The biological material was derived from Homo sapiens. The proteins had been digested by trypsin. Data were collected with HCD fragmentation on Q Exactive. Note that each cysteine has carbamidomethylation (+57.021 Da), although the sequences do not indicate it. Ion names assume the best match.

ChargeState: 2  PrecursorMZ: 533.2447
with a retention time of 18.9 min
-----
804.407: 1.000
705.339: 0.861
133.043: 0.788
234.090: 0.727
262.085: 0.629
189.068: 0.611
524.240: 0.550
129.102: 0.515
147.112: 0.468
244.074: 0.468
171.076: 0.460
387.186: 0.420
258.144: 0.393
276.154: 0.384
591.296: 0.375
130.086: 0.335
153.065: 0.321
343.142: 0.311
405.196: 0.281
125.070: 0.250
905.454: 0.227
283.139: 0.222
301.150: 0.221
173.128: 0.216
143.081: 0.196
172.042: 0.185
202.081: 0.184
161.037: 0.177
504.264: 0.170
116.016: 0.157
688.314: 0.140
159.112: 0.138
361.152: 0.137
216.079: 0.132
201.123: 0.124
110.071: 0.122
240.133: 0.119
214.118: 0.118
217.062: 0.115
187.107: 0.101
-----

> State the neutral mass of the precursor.
1064.475 Da, i.e. (m/z − 1.00728) × 2.

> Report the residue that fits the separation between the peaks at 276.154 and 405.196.
The gap is 129.042, which matches glutamate (E), residue mass 129.043.

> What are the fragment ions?
129.102 -> y1-H2O | 130.086 -> y1-NH3 | 133.043 -> a1 | 147.112 -> y1 | 159.112 -> int SV-CO | 173.128 -> int TV-CO | 187.107 -> int SV | 201.123 -> int TV | 202.081 -> int NS | 214.118 -> int VN | 234.090 -> a2 | 244.074 -> b2-H2O | 258.144 -> y2-H2O | 262.085 -> b2 | 276.154 -> y2 | 283.139 -> int VNS-H2O | 301.150 -> int VNS | 343.142 -> b3-H2O | 361.152 -> b3 | 387.186 -> y3-H2O | 405.196 -> y3 | 504.264 -> y4 | 524.240 -> parent-H2O++ | 591.296 -> y5 | 688.314 -> y6-NH3 | 705.339 -> y6 | 804.407 -> y7 | 905.454 -> y8

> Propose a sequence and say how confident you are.
CTVNSVEEK
Probability: 0.99
Not ruled out: nothing close

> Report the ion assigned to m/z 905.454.
The peak at m/z 905.454 belongs to y8, i.e. the last 8 residues (TVNSVEEK), charge 1+.

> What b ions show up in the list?
b2 and b3.